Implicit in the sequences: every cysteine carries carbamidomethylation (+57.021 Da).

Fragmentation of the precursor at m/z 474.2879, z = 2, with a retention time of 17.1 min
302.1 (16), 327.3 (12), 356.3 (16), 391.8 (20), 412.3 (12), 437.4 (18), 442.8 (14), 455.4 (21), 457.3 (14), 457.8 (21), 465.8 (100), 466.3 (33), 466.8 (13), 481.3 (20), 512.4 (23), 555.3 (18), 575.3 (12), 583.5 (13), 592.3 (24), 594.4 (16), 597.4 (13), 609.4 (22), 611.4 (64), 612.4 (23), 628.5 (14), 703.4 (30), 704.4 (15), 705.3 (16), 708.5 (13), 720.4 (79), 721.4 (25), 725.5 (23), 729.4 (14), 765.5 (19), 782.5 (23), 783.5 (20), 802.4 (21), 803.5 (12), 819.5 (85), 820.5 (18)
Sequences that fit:
  KVKVGVNGF	firm
Formula: C44H74N12O11; Mass error: +1.3 ppm; Intensity explained: 59%; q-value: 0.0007; Species: Homo sapiens; Precursor neutral mass: 946.561 Da
Peak assignments: 592.3: y6 | 720.4: y7 +K | 819.5: y8 +V | 356.3: b3 +KVK | 455.4: b4 +V | 512.4: b5 +G | 611.4: b6 +V | 725.5: b7 +N | 782.5: b8 +G | 575.3: y6-17 | 703.4: y7-17 | 802.4: y8-17 | 437.4: b4-18 | 594.4: b6-17 | 708.5: b7-17 | 765.5: b8-17 | 612.4: b6 13C | 704.4: y7-17 13C | 721.4: y7 13C | 803.5: y8-17 13C | 820.5: y8 13C

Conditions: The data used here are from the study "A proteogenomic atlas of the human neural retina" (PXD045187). The sample was obtained from Homo sapiens. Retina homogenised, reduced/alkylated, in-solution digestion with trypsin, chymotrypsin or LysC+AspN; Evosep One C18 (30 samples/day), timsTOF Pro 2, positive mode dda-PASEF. Sample details: material: neural retina; clinical group: healthy (no visual impairment). Enzymatic digestion was performed using chymotrypsin. What were the spectra measured on? timsTOF Pro 2. Fragment tolerance: 0.5 m/z.